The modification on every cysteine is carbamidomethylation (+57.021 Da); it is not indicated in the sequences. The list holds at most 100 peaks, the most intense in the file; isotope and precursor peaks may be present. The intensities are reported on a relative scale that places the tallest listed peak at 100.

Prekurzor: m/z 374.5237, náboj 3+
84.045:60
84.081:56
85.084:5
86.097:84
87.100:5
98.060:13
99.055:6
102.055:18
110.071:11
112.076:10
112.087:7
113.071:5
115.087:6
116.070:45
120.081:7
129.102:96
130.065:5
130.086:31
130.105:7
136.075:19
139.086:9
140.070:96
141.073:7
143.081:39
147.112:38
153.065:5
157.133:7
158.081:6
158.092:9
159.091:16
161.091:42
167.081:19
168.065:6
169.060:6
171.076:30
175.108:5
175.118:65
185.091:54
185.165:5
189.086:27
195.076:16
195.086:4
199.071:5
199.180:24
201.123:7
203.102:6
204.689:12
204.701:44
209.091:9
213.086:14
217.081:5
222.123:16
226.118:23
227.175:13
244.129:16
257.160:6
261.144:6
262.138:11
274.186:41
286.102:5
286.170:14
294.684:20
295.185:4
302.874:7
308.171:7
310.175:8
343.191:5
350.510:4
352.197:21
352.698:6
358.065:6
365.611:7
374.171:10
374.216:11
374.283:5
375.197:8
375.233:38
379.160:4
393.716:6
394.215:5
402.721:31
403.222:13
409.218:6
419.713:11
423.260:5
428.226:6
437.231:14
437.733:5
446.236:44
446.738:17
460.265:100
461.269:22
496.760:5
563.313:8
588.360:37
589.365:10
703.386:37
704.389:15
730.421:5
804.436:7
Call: ETSTDKWVR (99%)
Modifications: none | Monoisotopic mass: 1120.5513 Da | Cleavages seen: 8 of 8 | Source protein: Titin (Ttn, A2ASS6) | Residues: 32159-32167 | Species: Mus musculus | Order taken from the database: none
Peak labels: {"175.12": "y1", "274.19": "y2", "460.27": "y3", "588.36": "y4", "294.68": "y4(2+)", "703.39": "y5", "352.20": "y5(2+)", "804.44": "y6", "402.72": "y6(2+)", "446.24": "y7(2+)", "496.76": "y8(2+)", "158.09": "y1-NH3", "257.16": "y2-NH3", "222.12": "y3-NH3(2+)", "286.17": "y4-NH3(2+)", "343.19": "y5-H2O(2+)", "393.72": "y6-H2O(2+)", "437.23": "y7-H2O(2+)", "213.09": "b2-H2O", "102.06": "a1", "203.10": "a2", "84.05": "imm. E-H2O", "84.08": "imm. K-NH3", "112.09": "imm. R-NH3", "159.09": "imm. W", "85.08": "imm. K-NH3 13C", "295.19": "y4(2+) 13C", "352.70": "y5(2+) 13C", "394.22": "y6-H2O(2+) 13C", "403.22": "y6(2+) 13C", "437.73": "y7-H2O(2+) 13C", "446.74": "y7(2+) 13C", "461.27": "y3 13C", "589.37": "y4 13C", "704.39": "y5 13C"}

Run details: Species of origin: Mus musculus. The sample: treatment: anti-MCCA antibody pull-down. Digestion was done with trypsin. Acquired on Q Exactive with HCD.